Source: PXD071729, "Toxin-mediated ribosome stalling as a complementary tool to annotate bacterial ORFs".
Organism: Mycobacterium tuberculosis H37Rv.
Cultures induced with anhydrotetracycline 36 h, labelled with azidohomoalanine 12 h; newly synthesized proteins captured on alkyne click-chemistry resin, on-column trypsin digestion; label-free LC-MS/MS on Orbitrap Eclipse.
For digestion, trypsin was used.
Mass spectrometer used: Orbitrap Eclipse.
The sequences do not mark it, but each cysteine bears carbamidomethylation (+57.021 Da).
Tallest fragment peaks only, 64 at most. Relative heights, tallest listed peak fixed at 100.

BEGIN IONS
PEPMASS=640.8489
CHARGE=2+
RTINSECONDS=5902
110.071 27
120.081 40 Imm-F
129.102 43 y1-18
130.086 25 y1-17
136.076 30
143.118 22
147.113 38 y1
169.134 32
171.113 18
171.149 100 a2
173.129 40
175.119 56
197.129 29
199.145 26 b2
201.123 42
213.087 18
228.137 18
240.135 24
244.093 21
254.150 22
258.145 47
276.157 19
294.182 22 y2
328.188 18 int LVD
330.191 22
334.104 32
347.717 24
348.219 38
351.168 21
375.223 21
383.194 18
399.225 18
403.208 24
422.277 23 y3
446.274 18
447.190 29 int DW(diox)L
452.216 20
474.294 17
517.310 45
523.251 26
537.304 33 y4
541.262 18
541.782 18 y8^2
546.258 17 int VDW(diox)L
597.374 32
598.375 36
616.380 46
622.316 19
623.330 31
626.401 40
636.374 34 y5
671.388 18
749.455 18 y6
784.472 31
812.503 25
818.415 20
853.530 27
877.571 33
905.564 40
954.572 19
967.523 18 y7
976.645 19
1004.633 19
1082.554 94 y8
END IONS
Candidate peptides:
#1 VVDW(diox)LVDKFK (confidence 90%)
Modifications: dioxidation on W4
Formula: C61H93N13O17
Calculated monoisotopic mass: 1279.6812 Da
Explained intensity: 32%
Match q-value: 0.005
Measured neutral mass: 1279.683 Da